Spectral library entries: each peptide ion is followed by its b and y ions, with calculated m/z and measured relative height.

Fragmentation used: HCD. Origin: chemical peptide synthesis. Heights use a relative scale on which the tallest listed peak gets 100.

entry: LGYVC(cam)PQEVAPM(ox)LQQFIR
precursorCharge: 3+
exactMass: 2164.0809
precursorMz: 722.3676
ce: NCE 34
peaks:
  175.12: 100  # y1
  804.47: 76  # y6
  524.78: 76  # y8^2+
  1048.56: 74  # y8
  691.39: 45  # y5
  435.27: 36  # y3
  563.33: 30  # y4
  334.18: 26  # b3
  1119.60: 21  # y9
  171.11: 20  # b2
  951.51: 17  # y7
  288.20: 16  # y2
  433.24: 16  # b4
  560.30: 11  # y9^2+
  218.14: 9  # y3^2+

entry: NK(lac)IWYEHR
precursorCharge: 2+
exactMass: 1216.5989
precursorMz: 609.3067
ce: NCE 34
peaks:
  315.17: 100  # b2
  790.36: 84  # y5
  175.12: 45  # y1
  312.18: 36  # y2
  604.28: 33  # y4
  428.25: 23  # b3
  441.22: 14  # y3
  777.39: 2  # b5
  614.33: 2  # b4
  389.20: 1  # b5^2+

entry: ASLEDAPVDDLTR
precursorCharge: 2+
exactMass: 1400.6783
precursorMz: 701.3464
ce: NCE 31
peaks:
  815.43: 100  # y7
  1001.49: 42  # y9
  886.46: 32  # y8
  1130.53: 22  # y10
  504.28: 12  # y4
  389.25: 10  # y3
  408.22: 9  # y7^2+
  272.16: 8  # b3
  619.30: 8  # y5
  159.08: 8  # b2
  175.12: 7  # y1
  516.23: 5  # b5
  718.37: 5  # y6
  1243.62: 5  # y11
  401.20: 3  # b4
  587.27: 3  # b6
  276.17: 2  # y2
  443.74: 1  # y8^2+
  783.39: 1  # b8
  359.69: 1  # y6^2+
  1330.65: 1  # y12
  1126.53: 1  # b11

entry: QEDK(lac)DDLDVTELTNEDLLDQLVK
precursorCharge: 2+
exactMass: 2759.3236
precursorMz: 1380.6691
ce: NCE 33
peaks:
  1287.68: 100  # y11
  373.14: 99  # b3
  602.35: 98  # y5
  487.32: 91  # y4
  1630.85: 84  # y14
  828.52: 75  # y7
  715.43: 65  # y6
  1400.76: 61  # y12
  1186.63: 50  # y10
  943.55: 46  # y8
  573.25: 46  # b4
  246.18: 42  # y2
  1529.81: 39  # y13
  1072.59: 37  # y9
  147.11: 31  # y1
  258.11: 28  # b2
  359.27: 28  # y3
  688.28: 24  # b5
  1031.42: 24  # b8
  1729.92: 23  # y15
  1844.95: 22  # y16
  803.31: 22  # b6
  916.39: 17  # b7
  1130.48: 15  # b9
  1958.03: 8  # y17
  1231.53: 5  # b10
  1473.66: 4  # b12

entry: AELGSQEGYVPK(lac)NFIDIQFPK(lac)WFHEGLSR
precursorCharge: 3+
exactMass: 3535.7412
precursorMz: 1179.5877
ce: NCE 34
peaks:
  1328.67: 100  # y10
  1252.14: 41  # y19^2+
  845.43: 34  # y7
  1475.74: 31  # y11
  201.09: 28  # b2
  432.26: 25  # y4
  1031.51: 24  # y8
  1031.51: 24  # b18^2+
  698.36: 23  # y6
  1603.80: 23  # y12
  664.84: 19  # y10^2+
  1831.91: 18  # y14
  561.30: 15  # y5
  175.12: 14  # y1
  1716.89: 11  # y13
  262.15: 11  # y2
  586.28: 8  # b6
  935.41: 7  # b9
  916.46: 7  # y14^2+

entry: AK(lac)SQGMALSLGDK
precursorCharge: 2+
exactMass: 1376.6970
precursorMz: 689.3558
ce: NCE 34
peaks:
  1106.55: 100  # y11
  272.16: 53  # b2
  891.46: 48  # y9
  519.28: 37  # y5
  359.19: 22  # b3
  703.40: 21  # y7
  147.11: 19  # y1
  319.16: 18  # y3
  432.25: 17  # y4
  632.36: 17  # y6
  834.44: 13  # y8
  1019.52: 11  # y10
  262.14: 5  # y2
  675.31: 3  # b6
  653.84: 3  # y12^2+

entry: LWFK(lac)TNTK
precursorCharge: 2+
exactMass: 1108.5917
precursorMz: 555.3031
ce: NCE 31
peaks:
  810.44: 100  # y6
  300.17: 34  # b2
  663.37: 32  # y5
  463.25: 24  # y4
  996.51: 11  # y7
  362.20: 9  # y3
  147.11: 9  # y1
  405.72: 8  # y6^2+
  498.76: 5  # y7^2+
  248.16: 5  # y2
  647.36: 2  # b4
  447.24: 1  # b3
  431.73: 1  # b6^2+
  748.40: 1  # b5
  332.19: 1  # y5^2+
  963.49: 1  # b7

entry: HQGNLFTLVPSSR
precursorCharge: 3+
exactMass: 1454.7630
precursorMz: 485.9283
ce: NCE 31
peaks:
  446.24: 100  # y4
  175.12: 38  # y1
  550.27: 21  # b5
  759.44: 16  # y7
  658.39: 13  # y6
  545.30: 13  # y5
  223.62: 12  # y4^2+
  798.39: 9  # b7
  437.19: 7  # b4
  911.47: 6  # b8
  266.12: 6  # b2
  697.34: 6  # b6
  349.18: 5  # y3
  262.15: 4  # y2
  273.16: 3  # y5^2+
  399.70: 2  # b7^2+
  567.32: 1  # y10^2+
  554.30: 1  # b10^2+

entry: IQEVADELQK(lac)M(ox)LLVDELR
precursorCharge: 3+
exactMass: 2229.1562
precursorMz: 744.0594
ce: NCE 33
peaks:
  371.19: 100  # b3
  744.43: 62  # y6
  175.12: 60  # y1
  242.15: 44  # b2
  288.20: 25  # y2
  631.34: 23  # y5
  532.27: 22  # y4
  417.25: 17  # y3
  857.51: 14  # y7

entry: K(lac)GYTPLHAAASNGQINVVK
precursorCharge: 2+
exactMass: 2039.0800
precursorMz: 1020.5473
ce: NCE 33
peaks:
  421.21: 100  # b3
  515.29: 86  # y10^2+
  246.18: 76  # y2
  459.29: 70  # y4
  258.14: 68  # b2
  1518.84: 66  # y15
  1171.64: 64  # y12
  1308.70: 57  # y13
  1100.61: 54  # y11
  147.11: 51  # y1
  1011.53: 50  # b9
  897.96: 49  # b17^2+
  1082.56: 49  # b10
  940.49: 48  # b8
  1468.72: 46  # b14
  734.86: 44  # b14^2+
  670.83: 43  # b13^2+
  522.26: 40  # b4
  345.25: 38  # y3
  654.85: 37  # y13^2+
  869.45: 36  # b7
  759.92: 34  # y15^2+
  958.53: 30  # y9
  1169.59: 25  # b11
  791.40: 22  # b15^2+
  1029.57: 19  # y10
  810.45: 17  # y16^2+